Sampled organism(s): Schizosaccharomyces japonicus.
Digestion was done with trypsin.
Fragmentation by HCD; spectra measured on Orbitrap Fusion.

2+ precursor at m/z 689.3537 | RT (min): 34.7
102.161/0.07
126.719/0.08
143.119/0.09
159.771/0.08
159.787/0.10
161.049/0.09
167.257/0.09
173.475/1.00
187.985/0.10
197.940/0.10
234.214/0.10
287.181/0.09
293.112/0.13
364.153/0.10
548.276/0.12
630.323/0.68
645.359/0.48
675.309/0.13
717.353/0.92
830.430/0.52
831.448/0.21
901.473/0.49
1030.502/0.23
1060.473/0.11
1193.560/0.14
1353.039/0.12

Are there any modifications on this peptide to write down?
No modification to report.

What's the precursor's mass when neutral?
Neutral mass: 1376.693 Da; formula: (m/z − 1.00728) × 2.

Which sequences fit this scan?
LAYEALSPESAAR (99%)

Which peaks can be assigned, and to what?
m/z 717.353: y7
m/z 630.323: y6
m/z 830.430: y8
m/z 901.473: y9
m/z 1030.502: y10
m/z 1193.560: y11
m/z 293.112: internal YE
m/z 548.276: b5

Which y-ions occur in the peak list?
y6, y7, y8, y9, y10 and y11.